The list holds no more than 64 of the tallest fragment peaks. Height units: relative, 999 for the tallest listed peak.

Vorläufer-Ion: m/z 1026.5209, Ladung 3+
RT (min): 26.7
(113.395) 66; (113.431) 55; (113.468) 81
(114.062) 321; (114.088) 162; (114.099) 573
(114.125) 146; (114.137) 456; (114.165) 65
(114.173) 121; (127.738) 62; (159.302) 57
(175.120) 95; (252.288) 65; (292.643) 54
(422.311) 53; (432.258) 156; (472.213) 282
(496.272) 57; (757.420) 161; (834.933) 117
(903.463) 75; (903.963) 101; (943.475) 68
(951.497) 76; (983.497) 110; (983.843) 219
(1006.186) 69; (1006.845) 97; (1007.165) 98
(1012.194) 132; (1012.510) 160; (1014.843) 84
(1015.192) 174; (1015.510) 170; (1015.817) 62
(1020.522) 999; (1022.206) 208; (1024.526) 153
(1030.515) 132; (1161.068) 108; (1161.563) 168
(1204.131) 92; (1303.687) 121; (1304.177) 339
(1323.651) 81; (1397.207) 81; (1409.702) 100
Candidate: ERADAERAWVKLNEHLESGEPVEGTVR, probability 0.90
Formula: C131H209N41O45; Share of listed intensity explained: 44%; Bonds covered: 8 of 26; Protein: 4-hydroxy-3-methylbut-2-enyl diphosphate reductase (ispH, A0A1M6HHQ0); Measured neutral mass: 3076.541 Da; Order taken from the database: E1-D4, A5-E14, L16-E17, G19-E20, P21-E23, G24-V26
What each peak is:
(113.395) 66 "n/a"; (113.431) 55 "n/a"; (113.468) 81 "n/a"
(114.062) 321 "n/a"; (114.088) 162 "n/a"; (114.099) 573 "n/a"
(114.125) 146 "n/a"; (114.137) 456 "n/a"; (114.165) 65 "n/a"
(114.173) 121 "n/a"; (127.738) 62 "n/a"; (159.302) 57 "n/a"
(175.120) 95 "y1"; (252.288) 65 "n/a"; (292.643) 54 "n/a"
(422.311) 53 "n/a"; (432.258) 156 "y4"; (472.213) 282 "b4"
(496.272) 57 "n/a"; (757.420) 161 "y7"; (834.933) 117 "b14 2+"
(903.463) 75 "b15 2+"; (903.963) 101 "b15 2+ M+1"; (943.475) 68 "y9"
(951.497) 76 "b16-NH3 2+"; (983.497) 110 "n/a"; (983.843) 219 "n/a"
(1006.186) 69 "n/a"; (1006.845) 97 "n/a"; (1007.165) 98 "n/a"
(1012.194) 132 "n/a"; (1012.510) 160 "y10-H2O"; (1014.843) 84 "n/a"
(1015.192) 174 "n/a"; (1015.510) 170 "b17-H2O 2+"; (1015.817) 62 "n/a"
(1020.522) 999 "precursor-H2O 3+"; (1022.206) 208 "n/a"; (1024.526) 153 "b17 2+"
(1030.515) 132 "y10"; (1161.068) 108 "b20 2+"; (1161.563) 168 "b20 2+ M+1"
(1204.131) 92 "n/a"; (1303.687) 121 "y23 2+"; (1304.177) 339 "n/a"
(1323.651) 81 "b23 2+"; (1397.207) 81 "n/a"; (1409.702) 100 "y13"

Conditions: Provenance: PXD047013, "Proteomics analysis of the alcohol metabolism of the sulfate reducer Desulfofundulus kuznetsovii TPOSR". Sample: Desulfofundulus sp. TPOSR. Sample conditions: strain: TPOSR (DSM 110707); genome: GCF_011393055.1; material: cells; treatment: lactate (20 mM) as electron donor; time: mid-exponential phase. Protease for the digest: trypsin. For these measurements the instrument was Orbitrap Exploris 480 and fragmentation was done by HCD.